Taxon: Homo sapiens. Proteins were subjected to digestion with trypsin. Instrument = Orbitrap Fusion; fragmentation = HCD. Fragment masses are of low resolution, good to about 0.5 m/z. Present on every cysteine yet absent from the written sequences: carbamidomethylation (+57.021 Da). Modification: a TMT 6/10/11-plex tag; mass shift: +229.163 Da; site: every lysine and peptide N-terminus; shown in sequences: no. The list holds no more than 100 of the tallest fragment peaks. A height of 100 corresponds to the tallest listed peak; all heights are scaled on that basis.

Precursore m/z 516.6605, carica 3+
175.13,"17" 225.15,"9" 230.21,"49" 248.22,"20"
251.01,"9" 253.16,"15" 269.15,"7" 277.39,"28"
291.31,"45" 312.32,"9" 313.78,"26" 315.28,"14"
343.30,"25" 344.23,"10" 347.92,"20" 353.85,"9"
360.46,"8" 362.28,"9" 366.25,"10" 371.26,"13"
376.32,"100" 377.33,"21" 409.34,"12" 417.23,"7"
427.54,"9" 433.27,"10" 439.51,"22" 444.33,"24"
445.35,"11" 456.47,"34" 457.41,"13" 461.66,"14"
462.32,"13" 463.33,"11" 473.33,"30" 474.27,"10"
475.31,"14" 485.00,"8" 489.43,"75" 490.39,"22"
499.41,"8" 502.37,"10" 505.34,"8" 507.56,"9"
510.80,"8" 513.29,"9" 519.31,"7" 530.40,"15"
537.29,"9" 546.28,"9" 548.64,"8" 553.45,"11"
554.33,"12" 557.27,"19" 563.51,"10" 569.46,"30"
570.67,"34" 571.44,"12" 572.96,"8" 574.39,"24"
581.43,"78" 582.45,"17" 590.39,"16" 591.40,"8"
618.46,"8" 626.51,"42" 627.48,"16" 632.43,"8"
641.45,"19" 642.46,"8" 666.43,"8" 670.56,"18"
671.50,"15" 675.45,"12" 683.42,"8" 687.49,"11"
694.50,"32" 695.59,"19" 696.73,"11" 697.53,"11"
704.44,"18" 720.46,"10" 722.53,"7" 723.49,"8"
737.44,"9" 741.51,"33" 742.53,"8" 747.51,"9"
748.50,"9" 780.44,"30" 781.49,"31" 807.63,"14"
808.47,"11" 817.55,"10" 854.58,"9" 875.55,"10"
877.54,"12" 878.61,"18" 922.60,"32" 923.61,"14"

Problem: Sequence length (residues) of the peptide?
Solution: Peptide length = 9 residues.

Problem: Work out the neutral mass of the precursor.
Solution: Neutral mass: 1546.960 Da; formula: (m/z − 1.00728) × 3.

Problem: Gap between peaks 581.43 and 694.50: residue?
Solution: The match is leucine or isoleucine (L/I): gap 113.07, residue mass 113.08.

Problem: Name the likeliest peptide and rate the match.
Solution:
- LTHLIDHLK (very strong)

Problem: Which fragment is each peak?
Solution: 291.31 = b(3)^2; 315.28 = a(1); 343.30 = b(1); 347.92 = b(4)^2; 371.26 = y(4)^2; 376.32 = y(1); 377.33 = y(1) isotope; 444.33 = b(2); 489.43 = y(2); 490.39 = y(2) isotope; 510.80 = precursor-H2O^3; 530.40 = b(7)^2; 581.43 = b(3); 582.45 = b(3) isotope; 626.51 = y(3); 627.48 = y(3) isotope; 694.50 = b(4); 695.59 = b(4) isotope; 723.49 = y(4)-H2O; 741.51 = y(4); 742.53 = y(4) isotope; 807.63 = b(5); 854.58 = y(5); 922.60 = b(6); 923.61 = b(6) isotope

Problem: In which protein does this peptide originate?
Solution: Pericentriolar material 1 protein (PCM1, Q15154), residues 239 to 247.

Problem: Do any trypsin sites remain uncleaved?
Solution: No site was missed.